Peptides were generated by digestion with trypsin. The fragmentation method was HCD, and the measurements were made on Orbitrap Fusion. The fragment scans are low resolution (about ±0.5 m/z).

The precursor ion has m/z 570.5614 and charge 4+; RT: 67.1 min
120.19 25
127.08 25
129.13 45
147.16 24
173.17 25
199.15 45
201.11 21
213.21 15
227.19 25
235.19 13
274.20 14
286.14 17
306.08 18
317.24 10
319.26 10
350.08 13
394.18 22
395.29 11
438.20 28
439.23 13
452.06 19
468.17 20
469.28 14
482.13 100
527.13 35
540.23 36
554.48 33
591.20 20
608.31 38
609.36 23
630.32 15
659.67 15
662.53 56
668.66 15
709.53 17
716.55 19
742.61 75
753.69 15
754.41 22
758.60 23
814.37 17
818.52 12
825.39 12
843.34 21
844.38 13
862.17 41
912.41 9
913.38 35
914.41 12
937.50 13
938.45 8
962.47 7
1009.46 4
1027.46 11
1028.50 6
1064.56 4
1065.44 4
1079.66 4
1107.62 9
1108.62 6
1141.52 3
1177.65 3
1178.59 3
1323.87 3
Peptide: LGDASLSEGLEQHLLGLKVGDK (probable, 90%)
Molecular formula: C99H167N27O34
Theoretical neutral mass: 2278.2169 Da
Precursor error: -0.2 ppm
Backbone bonds with an ion: 9 of 21
Neutral mass: 2278.216 Da
Fragment matches:
120.19 25 none
127.08 25 none
129.13 45 y1-H2O
147.16 24 y1
173.17 25 none
199.15 45 none
201.11 21 none
213.21 15 none
227.19 25 none
235.19 13 none
274.20 14 none
286.14 17 b3
306.08 18 none
317.24 10 none
319.26 10 y3
350.08 13 none
394.18 22 none
395.29 11 none
438.20 28 none
439.23 13 none
452.06 19 none
468.17 20 none
469.28 14 none
482.13 100 none
527.13 35 none
540.23 36 none
554.48 33 none
591.20 20 none
608.31 38 none
609.36 23 none
630.32 15 none
659.67 15 none
662.53 56 none
668.66 15 none
709.53 17 none
716.55 19 y7 or y13-H2O++
742.61 75 none
753.69 15 none
754.41 22 y14++
758.60 23 none
814.37 17 none
818.52 12 y15++
825.39 12 none
843.34 21 none
844.38 13 none
862.17 41 y16++
912.41 9 none
913.38 35 none
914.41 12 none
937.50 13 none
938.45 8 none
962.47 7 y18++
1009.46 4 b20++
1027.46 11 none
1028.50 6 none
1064.56 4 none
1065.44 4 none
1079.66 4 y10
1107.62 9 none
1108.62 6 none
1141.52 3 none
1177.65 3 none
1178.59 3 none
1323.87 3 none